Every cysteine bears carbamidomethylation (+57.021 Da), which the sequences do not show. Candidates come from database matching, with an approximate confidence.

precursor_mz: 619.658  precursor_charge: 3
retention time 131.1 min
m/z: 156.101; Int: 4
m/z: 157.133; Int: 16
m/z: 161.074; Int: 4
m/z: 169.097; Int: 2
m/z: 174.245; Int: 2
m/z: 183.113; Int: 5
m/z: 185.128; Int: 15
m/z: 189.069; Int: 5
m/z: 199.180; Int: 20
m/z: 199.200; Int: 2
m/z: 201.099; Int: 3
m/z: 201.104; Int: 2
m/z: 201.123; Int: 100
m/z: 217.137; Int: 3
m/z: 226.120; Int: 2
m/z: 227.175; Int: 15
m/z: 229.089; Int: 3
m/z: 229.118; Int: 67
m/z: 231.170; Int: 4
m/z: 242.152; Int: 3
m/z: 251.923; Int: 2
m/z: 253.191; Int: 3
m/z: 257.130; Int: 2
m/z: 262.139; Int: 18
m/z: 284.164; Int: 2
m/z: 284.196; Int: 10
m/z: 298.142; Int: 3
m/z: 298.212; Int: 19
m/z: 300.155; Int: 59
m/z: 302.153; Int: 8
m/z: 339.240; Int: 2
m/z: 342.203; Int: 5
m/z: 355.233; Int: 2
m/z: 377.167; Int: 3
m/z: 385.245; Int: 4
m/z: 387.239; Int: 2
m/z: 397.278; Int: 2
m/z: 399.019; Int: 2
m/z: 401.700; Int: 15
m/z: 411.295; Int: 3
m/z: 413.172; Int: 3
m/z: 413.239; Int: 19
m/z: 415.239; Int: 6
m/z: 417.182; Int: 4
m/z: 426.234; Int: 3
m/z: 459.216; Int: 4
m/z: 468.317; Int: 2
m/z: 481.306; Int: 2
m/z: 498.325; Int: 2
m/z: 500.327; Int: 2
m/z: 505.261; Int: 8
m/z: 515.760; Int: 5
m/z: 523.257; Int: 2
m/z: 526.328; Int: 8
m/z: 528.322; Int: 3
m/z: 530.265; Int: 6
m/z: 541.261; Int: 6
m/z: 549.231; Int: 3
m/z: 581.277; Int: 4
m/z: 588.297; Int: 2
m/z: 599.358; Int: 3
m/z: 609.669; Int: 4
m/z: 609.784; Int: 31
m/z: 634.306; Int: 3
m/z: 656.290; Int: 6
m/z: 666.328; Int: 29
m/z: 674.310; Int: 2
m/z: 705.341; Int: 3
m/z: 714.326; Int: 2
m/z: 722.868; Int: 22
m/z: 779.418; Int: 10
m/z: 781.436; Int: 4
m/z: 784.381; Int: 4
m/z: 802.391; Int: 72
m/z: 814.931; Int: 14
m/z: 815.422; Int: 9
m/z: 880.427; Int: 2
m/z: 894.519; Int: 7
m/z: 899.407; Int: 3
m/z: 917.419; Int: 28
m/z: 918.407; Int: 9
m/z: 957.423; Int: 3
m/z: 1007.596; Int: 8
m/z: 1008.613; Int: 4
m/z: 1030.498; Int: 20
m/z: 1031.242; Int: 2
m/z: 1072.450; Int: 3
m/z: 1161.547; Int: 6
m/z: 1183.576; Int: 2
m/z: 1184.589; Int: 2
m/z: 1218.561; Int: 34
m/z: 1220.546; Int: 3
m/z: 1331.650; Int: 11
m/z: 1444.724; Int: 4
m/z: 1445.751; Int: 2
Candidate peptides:
  DLAILLGMLDPAEKDDK, probability 99%
Explained intensity: 84%
Marked peaks:
157.13 internal LA-CO
161.07 internal GM-CO
169.10 internal PA
185.13 internal LA
189.07 internal GM
199.18 internal IL-CO
201.12 a2
227.18 internal IL
229.12 b2
262.14 y2
284.20 internal LLG
298.14 internal PAE
298.21 internal LAI
300.16 b3
302.15 internal LGM
377.17 y3
385.25 a4
397.28 internal ILLG
401.70 y7 2+
411.30 internal LAIL
413.24 b4
415.24 internal LLGM
417.18 internal GMLD
426.23 internal PAEK
459.22 y8 2+
498.33 a5
505.26 y4
515.76 y9 2+
526.33 b5
541.26 internal PAEKD
581.28 y10 2+
609.78 y11 2+
634.31 y5
656.29 internal PAEKDD
666.33 y12 2+
705.34 y6
722.87 y13 2+
779.42 y14 2+
784.38 y7-H2O
802.39 y7
814.93 y15 2+
899.41 y8-H2O
917.42 y8
1030.50 y9
1161.55 y10
1218.56 y11
1331.65 y12
1444.72 y13

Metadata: Taxonomy: Cricetulus griseus. Sample conditions: strain: CHO-K1 (monoclonal antibody producing); material: cells; medium: SFM-II; treatment: 37 °C (no shift). The peptides result from digestion with trypsin. The measurements used Orbitrap Eclipse as the mass spectrometer and HCD for fragmentation.